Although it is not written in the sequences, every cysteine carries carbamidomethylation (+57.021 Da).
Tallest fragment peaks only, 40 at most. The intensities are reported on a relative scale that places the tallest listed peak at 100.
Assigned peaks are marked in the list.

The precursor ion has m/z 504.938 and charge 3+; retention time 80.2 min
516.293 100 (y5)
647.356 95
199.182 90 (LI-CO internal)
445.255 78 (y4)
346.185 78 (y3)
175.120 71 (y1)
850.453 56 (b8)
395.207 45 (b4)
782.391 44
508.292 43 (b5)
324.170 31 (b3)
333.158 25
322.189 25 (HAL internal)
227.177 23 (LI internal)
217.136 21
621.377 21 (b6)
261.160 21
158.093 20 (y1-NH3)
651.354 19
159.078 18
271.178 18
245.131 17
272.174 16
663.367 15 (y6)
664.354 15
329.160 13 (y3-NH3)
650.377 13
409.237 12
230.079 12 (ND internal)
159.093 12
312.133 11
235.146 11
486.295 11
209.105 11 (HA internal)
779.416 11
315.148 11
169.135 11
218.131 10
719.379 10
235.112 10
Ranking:
* SVHALINDFAVGNR (confidence 99%)
Mods: none
Molecular formula: C66H105N21O20
Monoisotopic mass: 1511.7845 Da
Intensity explained: 62%
Bonds covered: 9 of 13
Neutral mass: 1511.792 Da
Stretches of unproven order: S1-H3, N7-D8, G12-N13

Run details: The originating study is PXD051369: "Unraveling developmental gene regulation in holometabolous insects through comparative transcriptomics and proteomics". The sample was taken from Bombyx mori. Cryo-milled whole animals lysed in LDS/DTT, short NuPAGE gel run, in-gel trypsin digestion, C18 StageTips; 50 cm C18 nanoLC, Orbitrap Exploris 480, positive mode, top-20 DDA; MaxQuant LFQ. Conditions of this sample: material: whole animal; time: egg, freshly laid (white); stage: egg. The proteins had been digested by trypsin. Instrument: Orbitrap Exploris 480; fragmentation: HCD.